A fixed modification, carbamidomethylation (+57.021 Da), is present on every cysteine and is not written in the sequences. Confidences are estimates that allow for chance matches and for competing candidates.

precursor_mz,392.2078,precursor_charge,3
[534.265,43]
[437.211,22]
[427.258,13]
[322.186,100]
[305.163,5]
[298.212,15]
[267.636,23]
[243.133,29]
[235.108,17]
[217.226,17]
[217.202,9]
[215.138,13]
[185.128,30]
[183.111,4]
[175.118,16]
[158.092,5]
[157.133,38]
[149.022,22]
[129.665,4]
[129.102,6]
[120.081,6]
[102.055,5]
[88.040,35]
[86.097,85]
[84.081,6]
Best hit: ALLEVDPDFR - 99%
PTMs: none
Calculated mass: 1173.6030 Da
Matched intensity: 85%
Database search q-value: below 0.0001
Source protein: Small ribosomal subunit protein uS9 (rpsI, Q8DW97)
Position in protein: 86-95
Measured neutral mass: 1173.602 Da
Order taken from the database: A1-L2, V5-D6
Assignments: 175.118 y1, 322.186 y2, 437.211 y3, 534.265 y4, 267.636 y4^2, 185.128 b2, 298.212 b3, 427.258 b4, 158.092 y1-17, 305.163 y2-17, 157.133 a2, 215.138 int. LE-28, 243.133 int. LE, 86.097 immonium L/I, 88.040 immonium D, 102.055 immonium E, 120.081 immonium F

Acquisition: Organism(s): Streptococcus mutans serotype C. Experimental condition: material: cytoplasmic membrane; medium: Terleckyj defined medium; genotype: srtA deletion. Enzyme used for proteolysis: trypsin. What were the spectra measured on? Q Exactive HF.